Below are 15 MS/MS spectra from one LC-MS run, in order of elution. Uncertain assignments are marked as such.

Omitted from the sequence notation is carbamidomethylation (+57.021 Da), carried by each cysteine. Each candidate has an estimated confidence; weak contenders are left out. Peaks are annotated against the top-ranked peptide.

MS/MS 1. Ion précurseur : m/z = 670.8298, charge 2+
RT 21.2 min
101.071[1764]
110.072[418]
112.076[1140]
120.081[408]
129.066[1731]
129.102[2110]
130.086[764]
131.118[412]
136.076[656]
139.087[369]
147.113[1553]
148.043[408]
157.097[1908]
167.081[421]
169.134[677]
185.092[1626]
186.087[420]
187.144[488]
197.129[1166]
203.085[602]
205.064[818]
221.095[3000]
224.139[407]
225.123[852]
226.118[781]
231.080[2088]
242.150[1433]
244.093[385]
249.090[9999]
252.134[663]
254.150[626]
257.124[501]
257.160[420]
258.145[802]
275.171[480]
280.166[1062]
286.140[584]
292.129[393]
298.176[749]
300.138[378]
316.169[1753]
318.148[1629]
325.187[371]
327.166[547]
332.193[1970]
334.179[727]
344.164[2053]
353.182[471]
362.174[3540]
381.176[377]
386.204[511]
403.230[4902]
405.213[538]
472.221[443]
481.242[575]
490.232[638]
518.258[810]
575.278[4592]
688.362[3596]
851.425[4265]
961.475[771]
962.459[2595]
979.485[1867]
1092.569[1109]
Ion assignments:
101.071,Q immonium
129.066,int. AG
129.102,y1-H2O
130.086,y1-NH3
136.076,Y immonium
147.113,y1
185.092,b2-CH4SO
186.087,int. GQ
221.095,a2
231.080,b2-H2O
242.150,int. IQ
244.093,int. GDA
249.090,b2
257.124,int. AGQ
257.160,y2-H2O
258.145,y2-NH3
275.171,y2
286.140,int. LGD
292.129,int. QY
298.176,b3-CH4SO
332.193,y3
334.179,a3
344.164,b3-H2O
362.174,b3
386.204,y4-NH3
403.230,y4
405.213,int. IQY
472.221,b4-H2O
481.242,y9-H2O^2+
490.232,b4
518.258,y5
575.278,y6
688.362,y7
851.425,y8
961.475,y9-H2O
962.459,y9-NH3
979.485,y9
1092.569,y10
Sequences that fit:
1. M[+15.9949]TIQYLGDAGQK - 0.99
Modified residues: oxidation on M1
Formula: C57H93N15O20S
Backbone bonds with an ion: 10 of 11
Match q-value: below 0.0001
Organism: Aliivibrio salmonicida

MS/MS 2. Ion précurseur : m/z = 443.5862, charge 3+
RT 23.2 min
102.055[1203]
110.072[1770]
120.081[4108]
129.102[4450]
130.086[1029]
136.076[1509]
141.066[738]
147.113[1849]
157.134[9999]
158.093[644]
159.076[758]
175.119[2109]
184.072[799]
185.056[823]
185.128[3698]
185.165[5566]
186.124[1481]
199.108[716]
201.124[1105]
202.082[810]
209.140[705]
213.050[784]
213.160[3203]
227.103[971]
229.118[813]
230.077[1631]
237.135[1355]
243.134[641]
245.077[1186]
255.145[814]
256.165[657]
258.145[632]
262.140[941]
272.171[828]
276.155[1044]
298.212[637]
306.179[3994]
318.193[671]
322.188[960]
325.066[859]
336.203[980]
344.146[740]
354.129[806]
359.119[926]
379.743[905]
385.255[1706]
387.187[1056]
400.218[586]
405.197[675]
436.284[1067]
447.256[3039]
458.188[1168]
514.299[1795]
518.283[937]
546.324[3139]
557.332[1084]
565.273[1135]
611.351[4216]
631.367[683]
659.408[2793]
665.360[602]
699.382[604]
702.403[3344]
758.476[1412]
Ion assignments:
102.055,E immonium
129.102,y1-H2O
130.086,y1-NH3
147.113,y1
202.082,a2
213.050,b2-NH3
230.077,b2
262.140,y2
344.146,int. DEV
359.119,b3
379.743,y7^2+
400.218,int. VGKD
436.284,y8^2+
447.256,y4
458.188,b4
546.324,y5
659.408,y6
758.476,y7
Sequences that fit:
1. NDEVIVLVGKDK - 0.99
Modified residues: none
Formula: C58H101N15O20
Backbone bonds with an ion: 9 of 11
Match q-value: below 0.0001
Organism: Aliivibrio salmonicida

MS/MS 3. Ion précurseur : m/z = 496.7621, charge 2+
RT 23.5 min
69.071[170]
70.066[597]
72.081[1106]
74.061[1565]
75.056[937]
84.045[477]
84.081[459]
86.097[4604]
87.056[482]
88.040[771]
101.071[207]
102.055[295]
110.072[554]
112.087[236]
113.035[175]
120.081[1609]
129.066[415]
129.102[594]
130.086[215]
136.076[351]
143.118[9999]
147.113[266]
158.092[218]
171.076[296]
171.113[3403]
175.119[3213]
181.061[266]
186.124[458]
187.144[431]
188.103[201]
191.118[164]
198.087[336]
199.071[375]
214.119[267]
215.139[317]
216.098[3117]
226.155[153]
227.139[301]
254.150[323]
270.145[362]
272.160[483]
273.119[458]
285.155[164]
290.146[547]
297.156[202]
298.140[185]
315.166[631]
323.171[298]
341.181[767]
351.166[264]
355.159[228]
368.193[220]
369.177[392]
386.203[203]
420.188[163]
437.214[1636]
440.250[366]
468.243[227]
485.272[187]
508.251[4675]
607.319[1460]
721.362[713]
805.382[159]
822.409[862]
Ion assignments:
72.081,V immonium
74.061,T immonium
86.097,L/I immonium
87.056,N immonium
88.040,D immonium
112.087,R-NH3 immonium
120.081,F immonium
143.118,a2
158.092,y1-NH3
171.113,b2
175.119,y1
186.124,int. NV-CO
187.144,int. IT-CO
188.103,int. TN-CO
198.087,int. TN-H2O
214.119,int. NV
215.139,int. IT
216.098,int. TN
254.150,b3-H2O
272.160,b3
273.119,y2-NH3
285.155,int. NVA
290.146,y2
297.156,int. TNV-H2O
315.166,int. TNV
368.193,b4-H2O
369.177,b4-NH3
386.203,b4
420.188,y3-NH3
437.214,y3
485.272,b5
508.251,y4
607.319,y5
721.362,y6
805.382,y7-NH3
822.409,y7
Sequences that fit:
1. GITNVAFDR - 0.99
Modified residues: none
Formula: C43H69N13O14
Backbone bonds with an ion: 7 of 8
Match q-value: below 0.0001
Organism: Aliivibrio salmonicida

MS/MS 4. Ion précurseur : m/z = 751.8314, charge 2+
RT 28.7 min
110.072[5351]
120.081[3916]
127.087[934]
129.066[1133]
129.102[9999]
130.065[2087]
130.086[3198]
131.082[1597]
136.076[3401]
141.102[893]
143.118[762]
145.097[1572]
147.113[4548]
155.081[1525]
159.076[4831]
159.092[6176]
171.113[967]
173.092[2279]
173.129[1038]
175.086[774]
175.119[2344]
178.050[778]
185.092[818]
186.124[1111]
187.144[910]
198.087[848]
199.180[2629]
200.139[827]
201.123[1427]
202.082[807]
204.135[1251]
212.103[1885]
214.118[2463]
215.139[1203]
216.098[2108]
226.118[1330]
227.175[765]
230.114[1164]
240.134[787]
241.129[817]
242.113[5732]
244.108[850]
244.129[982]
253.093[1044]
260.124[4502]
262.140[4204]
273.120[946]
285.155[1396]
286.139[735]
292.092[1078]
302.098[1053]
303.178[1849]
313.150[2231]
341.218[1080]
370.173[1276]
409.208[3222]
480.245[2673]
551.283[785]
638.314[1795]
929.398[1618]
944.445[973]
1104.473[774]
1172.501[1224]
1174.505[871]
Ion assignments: none made
Sequences that fit: unknown

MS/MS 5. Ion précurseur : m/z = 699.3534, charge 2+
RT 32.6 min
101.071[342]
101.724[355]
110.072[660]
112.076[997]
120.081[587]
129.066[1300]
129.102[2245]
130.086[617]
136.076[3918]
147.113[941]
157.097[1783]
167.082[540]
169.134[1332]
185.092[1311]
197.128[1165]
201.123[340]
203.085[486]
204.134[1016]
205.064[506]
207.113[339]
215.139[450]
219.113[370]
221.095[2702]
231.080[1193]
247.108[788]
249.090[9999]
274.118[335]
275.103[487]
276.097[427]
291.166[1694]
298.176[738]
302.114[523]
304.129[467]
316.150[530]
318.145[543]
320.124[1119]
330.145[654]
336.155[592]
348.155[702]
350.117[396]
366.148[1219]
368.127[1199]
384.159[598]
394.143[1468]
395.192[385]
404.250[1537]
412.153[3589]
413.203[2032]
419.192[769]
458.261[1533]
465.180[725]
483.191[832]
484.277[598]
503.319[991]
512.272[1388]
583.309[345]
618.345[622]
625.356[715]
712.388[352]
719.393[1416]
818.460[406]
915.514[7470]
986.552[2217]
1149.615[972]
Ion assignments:
129.102,y1-H2O
130.086,y1-NH3
136.076,Y immonium
147.113,y1
169.134,int. PV-CO
185.092,b2-CH4SO
197.128,int. PV
201.123,int. VT
204.134,y2
221.095,a2
231.080,b2-H2O
249.090,b2
291.166,y3
298.176,int. PVT
316.150,int. VTD
318.145,int. TYA-H2O
336.155,int. TYA
348.155,b3-CH4SO
384.159,a3
394.143,b3-H2O
404.250,y4
412.153,b3
413.203,int. PVTD
419.192,b4-CH4SO
458.261,y9^2+
465.180,b4-H2O
483.191,b4
503.319,y5
512.272,int. PVTDV
618.345,y6
625.356,int. PVTDVL
719.393,y7
818.460,y8
915.514,y9
986.552,y10
1149.615,y11
Sequences that fit:
1. M[+15.9949]TYAPVTDVLSGK - 0.99
Modified residues: oxidation on M1
Formula: C61H100N14O21S
Backbone bonds with an ion: 11 of 12
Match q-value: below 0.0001
Organism: Aliivibrio salmonicida

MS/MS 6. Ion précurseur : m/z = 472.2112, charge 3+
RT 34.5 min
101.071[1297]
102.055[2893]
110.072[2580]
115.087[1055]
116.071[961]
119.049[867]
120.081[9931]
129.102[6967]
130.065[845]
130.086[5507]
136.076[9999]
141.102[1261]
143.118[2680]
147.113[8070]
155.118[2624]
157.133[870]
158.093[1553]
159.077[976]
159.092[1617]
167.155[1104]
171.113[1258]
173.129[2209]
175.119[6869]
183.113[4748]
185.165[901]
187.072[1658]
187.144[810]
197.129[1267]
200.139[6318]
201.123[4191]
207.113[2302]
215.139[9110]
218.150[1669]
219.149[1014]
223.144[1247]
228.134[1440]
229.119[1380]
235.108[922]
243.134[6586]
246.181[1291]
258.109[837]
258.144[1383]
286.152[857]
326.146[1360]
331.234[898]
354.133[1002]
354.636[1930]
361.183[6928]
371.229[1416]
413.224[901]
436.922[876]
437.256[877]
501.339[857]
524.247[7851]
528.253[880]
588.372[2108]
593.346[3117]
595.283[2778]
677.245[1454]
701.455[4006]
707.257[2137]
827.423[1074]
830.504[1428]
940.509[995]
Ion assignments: none made
Sequences that fit: no peptide assigned

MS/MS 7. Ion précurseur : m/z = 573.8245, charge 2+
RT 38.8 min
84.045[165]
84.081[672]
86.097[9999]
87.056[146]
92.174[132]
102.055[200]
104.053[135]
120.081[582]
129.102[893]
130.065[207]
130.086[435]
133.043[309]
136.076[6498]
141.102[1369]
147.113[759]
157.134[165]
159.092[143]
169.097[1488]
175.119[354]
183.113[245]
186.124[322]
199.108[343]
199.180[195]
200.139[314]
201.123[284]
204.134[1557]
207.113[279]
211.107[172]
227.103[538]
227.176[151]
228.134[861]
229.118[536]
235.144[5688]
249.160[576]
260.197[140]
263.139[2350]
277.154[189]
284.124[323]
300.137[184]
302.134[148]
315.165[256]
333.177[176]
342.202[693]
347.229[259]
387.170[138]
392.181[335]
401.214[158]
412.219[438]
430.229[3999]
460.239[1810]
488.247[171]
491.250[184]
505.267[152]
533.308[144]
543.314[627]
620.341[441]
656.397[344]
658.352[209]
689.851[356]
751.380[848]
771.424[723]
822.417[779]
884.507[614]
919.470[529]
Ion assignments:
84.045,E-H2O immonium
84.081,K-NH3 immonium
86.097,L/I immonium
102.055,E immonium
129.102,y1-H2O
130.086,y1-NH3
136.076,Y immonium
147.113,y1
186.124,y2-H2O
199.108,int. PE-CO
199.180,int. IL-CO
201.123,int. LD-CO
204.134,y2
227.103,int. PE
227.176,int. IL
229.118,int. LD
235.144,a2
249.160,int. YL-CO
263.139,b2
277.154,int. YL
284.124,int. PEG
315.165,y3-H2O
333.177,y3
342.202,int. LDI
392.181,int. YLD
412.219,y4-H2O
430.229,y4
491.250,b4
505.267,int. YLDI
543.314,y5
656.397,y6
771.424,y7
884.507,y8
Sequences that fit:
1. VYLDILPEGK - 0.99
Modified residues: none
Formula: C54H87N11O16
Backbone bonds with an ion: 8 of 9
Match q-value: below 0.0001
Organism: Aliivibrio salmonicida
Probably mixed in: GGIPAMSWSLK/2 at m/z 573.80, with b3 228.134, y2 260.197, y3 347.229, y4 533.308, y5 620.341, y6 751.380, y7 822.417, y8 919.470

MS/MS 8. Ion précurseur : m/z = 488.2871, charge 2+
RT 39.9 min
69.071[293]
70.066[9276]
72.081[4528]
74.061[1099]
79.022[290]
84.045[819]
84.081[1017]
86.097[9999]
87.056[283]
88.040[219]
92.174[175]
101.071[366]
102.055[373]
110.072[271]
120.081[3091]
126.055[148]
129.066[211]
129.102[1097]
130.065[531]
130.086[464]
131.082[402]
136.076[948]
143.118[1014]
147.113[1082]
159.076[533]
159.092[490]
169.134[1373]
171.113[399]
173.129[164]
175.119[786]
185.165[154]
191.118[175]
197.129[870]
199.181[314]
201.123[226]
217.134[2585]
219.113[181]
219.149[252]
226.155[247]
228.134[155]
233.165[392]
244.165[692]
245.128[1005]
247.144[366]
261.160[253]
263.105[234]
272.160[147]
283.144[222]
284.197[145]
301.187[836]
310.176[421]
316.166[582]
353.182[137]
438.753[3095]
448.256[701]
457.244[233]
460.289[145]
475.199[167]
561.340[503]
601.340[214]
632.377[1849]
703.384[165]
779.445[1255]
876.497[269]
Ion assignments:
70.066,P immonium
72.081,V immonium
84.081,K-NH3 immonium
86.097,L/I immonium
120.081,F immonium
129.102,y1-H2O
130.086,y1-NH3
147.113,y1
169.134,a2
191.118,int. FA-CO
197.129,b2
217.134,int. PF-CO
219.113,int. FA
226.155,y2-H2O
233.165,int. IF-CO
244.165,y2
245.128,int. PF
261.160,int. IF
301.187,y3
316.166,int. PFA
438.753,y8^2+
448.256,y4
561.340,y5
632.377,y6
779.445,y7
876.497,y8
Sequences that fit:
1. VPFAIFGPK - 0.99
Modified residues: none
Formula: C50H74N10O10
Backbone bonds with an ion: 8 of 8
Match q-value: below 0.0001
Organism: Aliivibrio salmonicida

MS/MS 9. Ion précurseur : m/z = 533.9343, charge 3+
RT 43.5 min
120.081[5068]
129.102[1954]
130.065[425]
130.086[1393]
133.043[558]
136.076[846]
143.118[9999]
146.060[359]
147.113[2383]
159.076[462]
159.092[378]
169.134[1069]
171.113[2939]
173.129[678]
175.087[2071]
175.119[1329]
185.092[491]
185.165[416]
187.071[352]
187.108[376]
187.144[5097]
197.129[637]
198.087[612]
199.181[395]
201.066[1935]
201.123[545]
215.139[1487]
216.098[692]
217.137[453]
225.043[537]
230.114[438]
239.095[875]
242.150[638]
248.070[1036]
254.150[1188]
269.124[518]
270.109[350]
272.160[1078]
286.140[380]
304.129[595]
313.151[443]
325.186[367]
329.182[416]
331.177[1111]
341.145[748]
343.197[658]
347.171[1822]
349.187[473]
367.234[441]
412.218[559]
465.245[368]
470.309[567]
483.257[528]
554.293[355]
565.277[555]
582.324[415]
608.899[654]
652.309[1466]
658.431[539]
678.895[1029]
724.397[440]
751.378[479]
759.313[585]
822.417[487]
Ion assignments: none made
Sequences that fit: no reliable match

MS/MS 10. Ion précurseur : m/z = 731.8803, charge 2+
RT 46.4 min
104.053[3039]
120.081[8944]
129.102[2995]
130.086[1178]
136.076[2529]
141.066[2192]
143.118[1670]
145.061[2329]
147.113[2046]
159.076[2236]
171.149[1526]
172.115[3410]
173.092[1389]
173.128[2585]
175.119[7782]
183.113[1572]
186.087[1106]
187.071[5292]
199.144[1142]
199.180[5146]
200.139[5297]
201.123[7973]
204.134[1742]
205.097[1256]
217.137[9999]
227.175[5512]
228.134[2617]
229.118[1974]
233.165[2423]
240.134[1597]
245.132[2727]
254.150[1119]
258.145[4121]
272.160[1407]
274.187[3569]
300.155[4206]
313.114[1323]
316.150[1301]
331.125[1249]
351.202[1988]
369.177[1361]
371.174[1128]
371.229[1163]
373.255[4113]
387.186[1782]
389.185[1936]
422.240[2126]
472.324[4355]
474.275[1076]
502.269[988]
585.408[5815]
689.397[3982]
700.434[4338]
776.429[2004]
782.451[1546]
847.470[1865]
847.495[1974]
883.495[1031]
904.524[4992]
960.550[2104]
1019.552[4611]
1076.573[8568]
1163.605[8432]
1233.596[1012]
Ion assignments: none made
Sequences that fit: no reliable match
Seems to contain ions of: MISGILASPGIAFGK/2 at m/z 731.41, with y1 147.113, y2 204.134, b2 245.132, y3 351.202, b4 389.185, y4 422.240, b5 502.269, y7 689.397, y8 776.429, y9 847.470, y10 960.550

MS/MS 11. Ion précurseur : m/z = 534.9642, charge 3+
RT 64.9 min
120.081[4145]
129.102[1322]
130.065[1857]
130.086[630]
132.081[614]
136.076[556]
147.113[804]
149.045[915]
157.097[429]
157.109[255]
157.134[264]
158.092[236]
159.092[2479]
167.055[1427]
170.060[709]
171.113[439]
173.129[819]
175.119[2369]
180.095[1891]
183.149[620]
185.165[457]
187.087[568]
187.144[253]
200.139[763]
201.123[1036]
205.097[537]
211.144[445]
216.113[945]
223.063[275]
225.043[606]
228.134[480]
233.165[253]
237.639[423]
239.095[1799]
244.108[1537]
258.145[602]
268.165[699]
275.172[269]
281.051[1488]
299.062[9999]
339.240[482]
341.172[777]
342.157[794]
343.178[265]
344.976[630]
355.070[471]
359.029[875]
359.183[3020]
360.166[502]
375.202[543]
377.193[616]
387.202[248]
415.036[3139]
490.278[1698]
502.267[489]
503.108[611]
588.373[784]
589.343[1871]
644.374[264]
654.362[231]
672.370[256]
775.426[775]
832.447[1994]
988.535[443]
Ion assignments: none made
Sequences that fit: no peptide assigned

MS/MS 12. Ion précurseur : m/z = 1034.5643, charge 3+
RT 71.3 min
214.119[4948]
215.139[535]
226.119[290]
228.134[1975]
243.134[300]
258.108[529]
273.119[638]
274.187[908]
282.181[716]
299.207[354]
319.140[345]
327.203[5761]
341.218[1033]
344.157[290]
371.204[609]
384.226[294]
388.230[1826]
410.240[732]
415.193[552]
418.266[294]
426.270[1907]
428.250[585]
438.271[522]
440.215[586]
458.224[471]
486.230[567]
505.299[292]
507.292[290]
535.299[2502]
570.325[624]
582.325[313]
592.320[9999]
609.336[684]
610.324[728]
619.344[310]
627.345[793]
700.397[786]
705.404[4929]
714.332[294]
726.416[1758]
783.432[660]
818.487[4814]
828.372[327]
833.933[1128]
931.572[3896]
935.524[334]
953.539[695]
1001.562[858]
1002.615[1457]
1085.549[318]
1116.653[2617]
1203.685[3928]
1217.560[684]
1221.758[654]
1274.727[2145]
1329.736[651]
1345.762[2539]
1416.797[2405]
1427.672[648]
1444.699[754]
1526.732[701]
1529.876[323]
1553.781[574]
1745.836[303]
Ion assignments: none made
Sequences that fit: no peptide assigned

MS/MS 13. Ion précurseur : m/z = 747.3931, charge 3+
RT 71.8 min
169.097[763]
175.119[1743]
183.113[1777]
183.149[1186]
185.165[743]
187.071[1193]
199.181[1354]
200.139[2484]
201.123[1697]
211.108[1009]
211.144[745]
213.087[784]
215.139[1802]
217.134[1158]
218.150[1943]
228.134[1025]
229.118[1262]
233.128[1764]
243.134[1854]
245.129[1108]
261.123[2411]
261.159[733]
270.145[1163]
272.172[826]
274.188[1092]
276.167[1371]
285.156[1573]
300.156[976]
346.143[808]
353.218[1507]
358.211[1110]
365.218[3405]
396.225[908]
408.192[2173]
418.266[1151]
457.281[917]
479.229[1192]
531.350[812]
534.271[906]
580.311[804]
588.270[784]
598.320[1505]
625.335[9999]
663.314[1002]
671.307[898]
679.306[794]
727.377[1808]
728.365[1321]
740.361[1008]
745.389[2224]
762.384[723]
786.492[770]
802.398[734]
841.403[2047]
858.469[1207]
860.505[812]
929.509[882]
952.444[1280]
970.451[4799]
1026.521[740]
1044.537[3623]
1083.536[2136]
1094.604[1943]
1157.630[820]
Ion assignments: none made
Sequences that fit: unknown
Seems to contain ions of: PTM[+15.9949]IETLYGEVEESILSIAK/3 at m/z 747.06, with y2 218.150, b3 346.143, y4 418.266, y5 531.350, b5 588.270, b7 802.398, y8 860.505

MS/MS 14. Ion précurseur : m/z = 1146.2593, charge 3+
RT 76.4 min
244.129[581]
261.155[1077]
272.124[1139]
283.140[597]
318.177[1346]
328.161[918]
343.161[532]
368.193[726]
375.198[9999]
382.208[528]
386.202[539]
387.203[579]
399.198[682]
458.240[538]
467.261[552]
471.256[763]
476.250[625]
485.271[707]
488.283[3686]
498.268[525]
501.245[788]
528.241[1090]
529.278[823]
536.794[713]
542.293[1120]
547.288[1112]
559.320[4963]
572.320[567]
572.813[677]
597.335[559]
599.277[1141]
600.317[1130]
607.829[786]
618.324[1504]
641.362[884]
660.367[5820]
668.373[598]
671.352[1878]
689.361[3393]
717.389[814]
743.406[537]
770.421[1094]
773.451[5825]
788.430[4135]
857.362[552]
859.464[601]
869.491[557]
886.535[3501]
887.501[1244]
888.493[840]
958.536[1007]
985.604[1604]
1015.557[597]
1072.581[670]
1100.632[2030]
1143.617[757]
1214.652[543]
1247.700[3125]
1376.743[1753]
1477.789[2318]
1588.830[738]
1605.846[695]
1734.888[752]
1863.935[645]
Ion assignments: none made
Sequences that fit: not identified

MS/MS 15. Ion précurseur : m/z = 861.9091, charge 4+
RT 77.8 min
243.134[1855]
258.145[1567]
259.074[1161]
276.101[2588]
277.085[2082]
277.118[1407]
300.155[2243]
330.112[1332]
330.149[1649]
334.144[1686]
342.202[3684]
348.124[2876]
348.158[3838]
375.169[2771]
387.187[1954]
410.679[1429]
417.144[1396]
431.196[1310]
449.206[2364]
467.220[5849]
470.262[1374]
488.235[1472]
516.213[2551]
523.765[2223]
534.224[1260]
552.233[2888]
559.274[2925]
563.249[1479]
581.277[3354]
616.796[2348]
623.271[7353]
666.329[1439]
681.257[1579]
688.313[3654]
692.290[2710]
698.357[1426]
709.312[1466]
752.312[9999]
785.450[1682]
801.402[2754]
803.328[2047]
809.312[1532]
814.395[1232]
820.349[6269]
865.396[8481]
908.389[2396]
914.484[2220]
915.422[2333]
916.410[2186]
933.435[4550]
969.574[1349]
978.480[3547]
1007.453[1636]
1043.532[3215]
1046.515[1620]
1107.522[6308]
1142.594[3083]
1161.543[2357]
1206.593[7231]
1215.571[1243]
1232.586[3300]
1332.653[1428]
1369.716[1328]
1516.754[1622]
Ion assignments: none made
Sequences that fit: none found

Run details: The sample analysed here came from Aliivibrio salmonicida LFI1238. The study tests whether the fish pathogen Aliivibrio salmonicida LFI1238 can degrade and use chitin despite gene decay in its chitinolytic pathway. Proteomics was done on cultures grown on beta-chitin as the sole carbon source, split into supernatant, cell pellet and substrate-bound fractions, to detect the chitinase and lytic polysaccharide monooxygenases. Digestion enzyme: trypsin. These are HCD spectra acquired on Q Exactive.